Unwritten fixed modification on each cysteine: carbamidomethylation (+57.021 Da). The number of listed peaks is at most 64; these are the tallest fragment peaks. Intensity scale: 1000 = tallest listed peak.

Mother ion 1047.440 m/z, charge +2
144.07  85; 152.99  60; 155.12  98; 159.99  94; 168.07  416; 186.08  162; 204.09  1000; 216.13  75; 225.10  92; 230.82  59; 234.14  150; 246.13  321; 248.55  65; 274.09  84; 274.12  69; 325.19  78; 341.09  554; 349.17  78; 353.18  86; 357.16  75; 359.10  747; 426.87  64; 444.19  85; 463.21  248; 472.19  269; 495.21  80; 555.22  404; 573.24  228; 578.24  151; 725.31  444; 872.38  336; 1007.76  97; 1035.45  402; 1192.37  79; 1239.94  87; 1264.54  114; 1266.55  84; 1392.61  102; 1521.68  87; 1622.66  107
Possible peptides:
  [Gln->pyro-Glu]-QSCITEQTQYFFDNDSK, probability 99%
Modified residues: cyclisation to pyroglutamate on the N-terminus | Formula: C90H128N22O34S | Calculated mass: 2092.8684 Da | Share of listed intensity explained: 61% | Cleavages seen: 12 of 16 | Protein match: Voltage-dependent calcium channel subunit alpha-2/delta-1 (CACNA2D1, P54289) | Observed mass: 2092.865 Da | Stretches of unproven order: Q1-C3, T8-Q9, S16-K17
Labelled peaks:
144.07  85 <?>; 152.99  60 <?>; 155.12  98 <?>; 159.99  94 <?>; 168.07  416 <?>; 186.08  162 <?>; 204.09  1000 <?>; 216.13  75 <y_2-H2O>; 225.10  92 <?>; 230.82  59 <?>; 234.14  150 <y_2>; 246.13  321 <int(CI-CO)>; 248.55  65 <?>; 274.09  84 <?>; 274.12  69 <int(CI)>; 325.19  78 <?>; 341.09  554 <b_3-H2O>; 349.17  78 <y_3>; 353.18  86 <?>; 357.16  75 <?>; 359.10  747 <b_3>; 426.87  64 <?>; 444.19  85 <a_4>; 463.21  248 <y_4>; 472.19  269 <b_4>; 495.21  80 <?>; 555.22  404 <b_5-H2O>; 573.24  228 <b_5>; 578.24  151 <y_5>; 725.31  444 <y_6>; 872.38  336 <y_7>; 1007.76  97 <?>; 1035.45  402 <y_8>; 1192.37  79 <?>; 1239.94  87 <?>; 1264.54  114 <y_10>; 1266.55  84 <?>; 1392.61  102 <y_11>; 1521.68  87 <y_12>; 1622.66  107 <?>

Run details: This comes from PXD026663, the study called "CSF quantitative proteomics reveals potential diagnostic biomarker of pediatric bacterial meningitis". The sample was sourced from Homo sapiens. Enzyme: trypsin. The mass spectrometer was Q Exactive. Fragment peaks have been charge-reduced to 1+ wherever their charge could be determined.